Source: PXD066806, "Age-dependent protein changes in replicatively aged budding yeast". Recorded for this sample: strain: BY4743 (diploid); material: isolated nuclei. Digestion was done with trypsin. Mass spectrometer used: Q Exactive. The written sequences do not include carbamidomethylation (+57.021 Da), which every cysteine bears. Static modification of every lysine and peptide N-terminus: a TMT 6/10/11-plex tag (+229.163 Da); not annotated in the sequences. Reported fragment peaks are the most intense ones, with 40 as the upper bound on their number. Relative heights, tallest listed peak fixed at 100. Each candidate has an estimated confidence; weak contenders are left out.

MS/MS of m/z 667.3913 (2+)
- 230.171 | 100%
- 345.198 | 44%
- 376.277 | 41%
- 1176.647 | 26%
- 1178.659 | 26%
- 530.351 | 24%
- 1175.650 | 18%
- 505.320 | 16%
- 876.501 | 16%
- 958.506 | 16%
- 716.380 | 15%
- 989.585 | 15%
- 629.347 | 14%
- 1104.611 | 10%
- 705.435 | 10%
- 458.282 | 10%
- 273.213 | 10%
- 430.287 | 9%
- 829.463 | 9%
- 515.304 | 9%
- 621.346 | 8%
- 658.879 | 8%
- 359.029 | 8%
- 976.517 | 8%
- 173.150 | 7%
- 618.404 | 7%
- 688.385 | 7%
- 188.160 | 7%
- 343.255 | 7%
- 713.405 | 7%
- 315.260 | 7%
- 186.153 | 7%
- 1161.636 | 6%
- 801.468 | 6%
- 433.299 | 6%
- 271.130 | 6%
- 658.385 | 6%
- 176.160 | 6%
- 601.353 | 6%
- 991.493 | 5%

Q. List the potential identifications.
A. DLGNSLEK (prob. 0.99)

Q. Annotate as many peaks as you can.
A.
  230.17 whole tag
  345.20 b1
  376.28 y1
  430.29 a2
  458.28 b2
  505.32 y2
  515.30 b3
  601.35 a4
  618.40 y3
  629.35 b4
  658.39 prec-H2O(2+)
  658.88 prec-NH3(2+)
  688.39 a5
  705.44 y4
  716.38 b5
  801.47 y5-H2O
  829.46 b6
  876.50 y6
  958.51 b7
  989.59 y7